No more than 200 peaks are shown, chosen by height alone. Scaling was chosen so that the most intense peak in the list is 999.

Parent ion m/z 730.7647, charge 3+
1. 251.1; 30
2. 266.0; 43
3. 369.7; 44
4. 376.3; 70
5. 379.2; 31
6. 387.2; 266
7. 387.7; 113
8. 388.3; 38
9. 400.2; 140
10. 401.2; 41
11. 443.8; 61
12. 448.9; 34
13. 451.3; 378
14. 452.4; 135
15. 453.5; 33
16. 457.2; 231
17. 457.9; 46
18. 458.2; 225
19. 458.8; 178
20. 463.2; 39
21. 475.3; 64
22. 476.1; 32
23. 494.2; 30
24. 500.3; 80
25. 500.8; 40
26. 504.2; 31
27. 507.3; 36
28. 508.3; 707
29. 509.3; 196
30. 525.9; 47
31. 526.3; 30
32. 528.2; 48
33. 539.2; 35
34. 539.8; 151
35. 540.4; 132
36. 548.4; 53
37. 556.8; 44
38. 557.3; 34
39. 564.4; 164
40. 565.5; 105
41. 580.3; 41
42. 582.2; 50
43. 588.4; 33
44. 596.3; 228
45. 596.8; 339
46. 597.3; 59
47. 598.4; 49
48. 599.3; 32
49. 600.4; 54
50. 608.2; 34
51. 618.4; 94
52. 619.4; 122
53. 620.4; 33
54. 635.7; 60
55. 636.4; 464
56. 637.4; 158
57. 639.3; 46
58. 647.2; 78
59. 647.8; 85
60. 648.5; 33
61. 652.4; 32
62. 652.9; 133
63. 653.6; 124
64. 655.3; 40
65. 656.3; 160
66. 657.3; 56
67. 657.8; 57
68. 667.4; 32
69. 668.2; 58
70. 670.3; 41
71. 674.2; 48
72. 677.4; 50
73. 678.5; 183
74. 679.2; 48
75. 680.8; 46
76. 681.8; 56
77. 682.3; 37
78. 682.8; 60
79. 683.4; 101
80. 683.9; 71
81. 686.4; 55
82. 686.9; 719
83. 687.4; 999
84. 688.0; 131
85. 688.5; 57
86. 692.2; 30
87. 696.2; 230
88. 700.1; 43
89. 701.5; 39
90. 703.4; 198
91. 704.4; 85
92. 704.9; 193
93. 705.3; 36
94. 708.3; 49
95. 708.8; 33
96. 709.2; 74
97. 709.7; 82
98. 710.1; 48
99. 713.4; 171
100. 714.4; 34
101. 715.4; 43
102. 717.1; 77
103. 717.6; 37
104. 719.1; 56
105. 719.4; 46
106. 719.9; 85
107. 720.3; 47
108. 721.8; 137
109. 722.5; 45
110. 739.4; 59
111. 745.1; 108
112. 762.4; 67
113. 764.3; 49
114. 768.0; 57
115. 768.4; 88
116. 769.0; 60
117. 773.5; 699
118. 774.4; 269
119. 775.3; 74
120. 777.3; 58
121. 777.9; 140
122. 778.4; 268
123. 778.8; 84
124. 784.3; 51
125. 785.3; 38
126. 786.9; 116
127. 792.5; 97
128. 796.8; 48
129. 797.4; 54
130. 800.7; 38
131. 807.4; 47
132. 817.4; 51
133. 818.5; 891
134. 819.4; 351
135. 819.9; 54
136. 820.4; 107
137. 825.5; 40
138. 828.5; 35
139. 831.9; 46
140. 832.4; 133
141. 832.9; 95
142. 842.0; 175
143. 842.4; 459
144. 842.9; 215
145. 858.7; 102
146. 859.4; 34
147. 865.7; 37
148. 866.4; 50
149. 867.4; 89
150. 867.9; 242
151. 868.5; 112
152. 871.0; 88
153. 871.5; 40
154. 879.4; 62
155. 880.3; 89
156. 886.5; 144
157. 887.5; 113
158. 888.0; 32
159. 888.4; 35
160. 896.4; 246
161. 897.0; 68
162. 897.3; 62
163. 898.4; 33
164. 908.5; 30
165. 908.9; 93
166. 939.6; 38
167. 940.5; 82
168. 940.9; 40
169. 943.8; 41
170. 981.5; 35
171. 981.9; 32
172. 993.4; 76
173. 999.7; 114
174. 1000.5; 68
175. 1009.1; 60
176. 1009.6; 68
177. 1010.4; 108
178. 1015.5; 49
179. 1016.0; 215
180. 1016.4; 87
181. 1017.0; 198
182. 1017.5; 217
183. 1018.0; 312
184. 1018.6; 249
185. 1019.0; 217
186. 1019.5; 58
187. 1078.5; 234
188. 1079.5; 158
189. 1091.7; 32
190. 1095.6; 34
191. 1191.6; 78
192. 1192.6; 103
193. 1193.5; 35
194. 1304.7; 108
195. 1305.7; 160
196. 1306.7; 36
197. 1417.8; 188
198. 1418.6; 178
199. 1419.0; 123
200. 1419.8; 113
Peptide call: (tmtpro)-AVLDDPYILIHQGK(tmtpro) (high, 99%)
Formula: C89[13C]14H166N20[15N]4O27
Explained intensity: 40%
Peptide ends: one end was not made by the enzyme
Fragment ions:
451.3,y1
508.3,y2
636.4,y3
773.5,y4
387.2,y4^2+
886.5,y5
999.7,y6
687.4,y9^2+
858.7,y12^2+
376.3,b1
475.3,b2
588.4,b3
703.4,b4
818.5,b5
1078.5,b7
539.8,b7^2+
1191.6,b8
596.8,b8^2+
1304.7,b9
652.9,b9^2+
1417.8,b10
709.7,b10^2+
778.4,b11^2+
842.4,b12^2+
871.0,b13^2+
618.4,y3-H2O
619.4,y3-NH3
868.5,y5-H2O
452.4,y1 13C
509.3,y2 13C
620.4,y3-NH3 13C
637.4,y3 13C
704.4,b4 13C
774.4,y4 13C
819.4,b5 13C
1079.5,b7 13C
1418.6,b10 13C

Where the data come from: The biological material was derived from Streptomyces formicae. Sample conditions: material: whole-cell biomass; medium: SFM agar; time: 5 days growth. Peptides were generated by digestion with trypsin. Tandem mass spectra were obtained on Orbitrap Eclipse by means of CID fragmentation. The fragment scans are low resolution (about ±0.5 m/z).